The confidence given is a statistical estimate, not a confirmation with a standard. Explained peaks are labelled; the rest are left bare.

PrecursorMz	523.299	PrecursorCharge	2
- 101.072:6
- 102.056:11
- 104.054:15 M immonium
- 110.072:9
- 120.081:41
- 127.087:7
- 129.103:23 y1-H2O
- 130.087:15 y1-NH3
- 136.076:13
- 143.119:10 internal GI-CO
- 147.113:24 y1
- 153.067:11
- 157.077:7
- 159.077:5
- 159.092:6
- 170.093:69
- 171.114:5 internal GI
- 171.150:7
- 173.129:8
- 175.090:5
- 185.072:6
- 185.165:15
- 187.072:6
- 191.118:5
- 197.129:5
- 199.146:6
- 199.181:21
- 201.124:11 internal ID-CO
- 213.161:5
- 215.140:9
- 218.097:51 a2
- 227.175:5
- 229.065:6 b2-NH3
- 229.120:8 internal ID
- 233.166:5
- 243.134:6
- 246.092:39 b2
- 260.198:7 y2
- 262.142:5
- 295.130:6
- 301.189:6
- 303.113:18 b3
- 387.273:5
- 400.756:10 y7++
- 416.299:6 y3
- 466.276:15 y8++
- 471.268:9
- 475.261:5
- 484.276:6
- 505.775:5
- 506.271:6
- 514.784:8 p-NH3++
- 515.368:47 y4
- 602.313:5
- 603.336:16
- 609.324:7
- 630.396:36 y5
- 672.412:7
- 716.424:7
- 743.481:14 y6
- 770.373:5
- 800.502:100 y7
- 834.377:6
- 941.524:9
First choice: NMGIDVRLK
Confidence: almost certain
Calculated mass: 1044.5750 Da
Bond coverage: 8 of 8
Residues the ladder does not order: none

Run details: The biological source of the sample is Homo sapiens. Digestion was done with trypsin. Note that fragmentation was by HCD.